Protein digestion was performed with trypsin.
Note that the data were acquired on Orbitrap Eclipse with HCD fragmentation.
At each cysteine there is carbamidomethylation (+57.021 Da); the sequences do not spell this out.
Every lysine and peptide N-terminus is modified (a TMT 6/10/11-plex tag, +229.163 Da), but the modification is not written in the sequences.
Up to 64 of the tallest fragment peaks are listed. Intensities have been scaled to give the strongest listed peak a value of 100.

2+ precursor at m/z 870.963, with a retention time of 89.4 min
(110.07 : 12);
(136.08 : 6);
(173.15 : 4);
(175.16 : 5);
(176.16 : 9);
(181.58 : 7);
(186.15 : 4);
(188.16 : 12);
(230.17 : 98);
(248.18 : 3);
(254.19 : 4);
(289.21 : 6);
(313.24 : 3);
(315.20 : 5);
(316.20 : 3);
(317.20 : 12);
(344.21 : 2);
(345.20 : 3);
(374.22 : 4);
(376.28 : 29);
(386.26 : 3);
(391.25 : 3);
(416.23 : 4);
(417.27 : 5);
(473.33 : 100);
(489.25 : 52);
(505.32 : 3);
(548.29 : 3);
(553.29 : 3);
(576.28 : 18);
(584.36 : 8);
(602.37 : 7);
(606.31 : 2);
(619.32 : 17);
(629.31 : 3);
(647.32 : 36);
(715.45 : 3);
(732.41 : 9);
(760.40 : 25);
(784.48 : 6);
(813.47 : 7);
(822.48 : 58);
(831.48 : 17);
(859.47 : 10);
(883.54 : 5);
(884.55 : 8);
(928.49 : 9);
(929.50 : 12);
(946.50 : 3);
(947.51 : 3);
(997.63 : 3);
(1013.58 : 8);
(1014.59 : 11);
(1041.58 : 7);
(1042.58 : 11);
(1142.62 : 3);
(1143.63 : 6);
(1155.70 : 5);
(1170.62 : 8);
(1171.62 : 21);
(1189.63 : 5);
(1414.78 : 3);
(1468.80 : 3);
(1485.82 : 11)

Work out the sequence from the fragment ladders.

With m/z 870.963 and charge 2+, the precursor has a neutral mass of 1739.911 Da.

Here is the y series, read from the C-terminus and starting from water plus a proton (19.018):
y1 376.28: +357.26 = K(+229.16)
y2 473.33: +97.05 = P
y3 602.37: +129.04 = E
y4 715.45: +113.08 = L/I
Last y ion to whole peptide (MH+): 1025.47 = a gap, not read here

b series, read from the N-terminus, starting from a proton (1.007):
b1 317.20: +316.19 = S with the terminal +229.16
b2 374.22: +57.02 = G
b3 489.25: +115.03 = D
b4 576.28: +87.03 = S
b5 647.32: +71.04 = A
b6 760.40: +113.08 = L/I
b7 859.47: +99.07 = V

The complement of y 715.45 lies 167.01 from b 859.47: S(+79.97)

This spectrum was matched to SGDSALVS[+79.9663]LEPK, which has a computed mass of 1739.911 Da. The mass differences alone cannot distinguish L from I.

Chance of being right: 0.99
Assigned peaks: y2 at 473.33; tag ion at 230.17; b3 at 489.25; b5 at 647.32; y1 at 376.28; b6 at 760.40; b4 at 576.28; a7 at 831.48; a5 at 619.32; b1 at 317.20; b7 at 859.47; a6 at 732.41; b8-98 at 928.49; y3-18 at 584.36; b10-98 at 1170.62; b9-98 at 1041.58; y3 at 602.37; y5-98 at 784.48; a1 at 289.21; y6-98 at 883.54; b2 at 374.22; y4 at 715.45; b5-18 at 629.31; a4 at 548.29